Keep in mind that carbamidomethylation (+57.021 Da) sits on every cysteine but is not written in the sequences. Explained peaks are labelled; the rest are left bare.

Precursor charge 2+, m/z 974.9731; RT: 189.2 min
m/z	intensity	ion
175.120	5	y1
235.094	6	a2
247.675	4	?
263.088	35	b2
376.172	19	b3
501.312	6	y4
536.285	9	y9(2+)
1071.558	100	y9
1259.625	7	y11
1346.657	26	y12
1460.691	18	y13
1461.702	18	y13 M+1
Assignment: MMILNSGMPPFNDINVR
Posterior probability: 0.99
Also possible: none close
Molecular formula: C84H137N23O24S3 | Calculated mass: 1947.9369 Da | Precursor mass error: -2.7 ppm | Matched intensity: 98% | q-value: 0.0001 | Measured neutral mass: 1947.932 Da

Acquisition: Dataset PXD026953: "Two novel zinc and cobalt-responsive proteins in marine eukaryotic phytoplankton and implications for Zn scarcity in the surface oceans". Conditions of this sample: organism: Thalassiosira pseudonana; strain: CCMP1335; material: whole cells; treatment: zinc added (no cobalt); time: log phase; medium: EDTA-buffered trace metal seawater medium. For digestion, trypsin was used. Instrument for these spectra: Q Exactive.